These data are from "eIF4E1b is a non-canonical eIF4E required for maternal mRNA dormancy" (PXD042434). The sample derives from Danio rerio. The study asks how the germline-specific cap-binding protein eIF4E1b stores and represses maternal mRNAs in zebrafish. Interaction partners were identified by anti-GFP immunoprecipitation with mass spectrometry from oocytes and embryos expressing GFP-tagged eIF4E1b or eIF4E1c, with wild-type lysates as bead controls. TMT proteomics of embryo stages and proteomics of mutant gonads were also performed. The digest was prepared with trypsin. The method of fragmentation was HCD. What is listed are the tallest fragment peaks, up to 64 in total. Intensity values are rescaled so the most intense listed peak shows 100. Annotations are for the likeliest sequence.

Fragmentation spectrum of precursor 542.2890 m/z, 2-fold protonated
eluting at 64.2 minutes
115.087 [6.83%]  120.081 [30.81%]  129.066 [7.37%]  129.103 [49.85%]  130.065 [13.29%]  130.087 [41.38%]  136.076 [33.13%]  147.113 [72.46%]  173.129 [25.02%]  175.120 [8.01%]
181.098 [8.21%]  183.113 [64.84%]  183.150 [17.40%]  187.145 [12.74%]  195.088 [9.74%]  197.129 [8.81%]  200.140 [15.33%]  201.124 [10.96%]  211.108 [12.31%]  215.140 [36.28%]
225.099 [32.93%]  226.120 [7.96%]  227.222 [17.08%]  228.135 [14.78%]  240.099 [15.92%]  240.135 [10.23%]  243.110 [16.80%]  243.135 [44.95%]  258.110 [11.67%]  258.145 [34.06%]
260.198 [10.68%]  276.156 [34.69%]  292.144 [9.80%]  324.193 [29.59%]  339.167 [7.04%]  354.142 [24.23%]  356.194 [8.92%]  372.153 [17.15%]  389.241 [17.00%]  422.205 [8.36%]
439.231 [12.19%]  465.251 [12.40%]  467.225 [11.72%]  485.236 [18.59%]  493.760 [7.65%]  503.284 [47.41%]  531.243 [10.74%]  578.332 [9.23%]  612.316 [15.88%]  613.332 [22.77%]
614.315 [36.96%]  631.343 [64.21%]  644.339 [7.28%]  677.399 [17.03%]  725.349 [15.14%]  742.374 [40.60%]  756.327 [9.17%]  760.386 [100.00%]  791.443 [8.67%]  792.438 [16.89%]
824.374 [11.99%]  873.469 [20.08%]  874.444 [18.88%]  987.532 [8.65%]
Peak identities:
y1 +K	147.113
y2 +E	276.156
y3 +I	389.241
y4 +N	503.284
y5 +Q	631.343
y6 +E	760.386
y7 +L	873.469
b2 +(pyro)-QV	211.108
b3 +L	324.193
y1-H2O	129.103
y1-NH3	130.087
y2-H2O	258.145
y5-H2O	613.332
y5-NH3	614.315
y6-H2O	742.374
a2	183.113
int(NI-CO)	200.140
int(LE-CO)	215.140
int(NI)	228.135
int(EQ-H2O)	240.099
int(QN)	243.110
int(LE)	243.135
int(EQ)	258.110
int(EQN-H2O)	354.142
int(QNI)	356.194
int(EQN)	372.153
int(LEQN)	485.236
Possible sequences:
1) (pyro)-QVLEQNIEK | confident, 99%
PTMs: cyclisation to pyroglutamate on the N-terminus
Theoretical neutral mass: 1082.5608 Da
Mass error: +2.5 ppm
Explained intensity: 65%
Backbone bonds with an ion: 7 of 8
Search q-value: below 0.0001
Precursor neutral mass: 1082.563 Da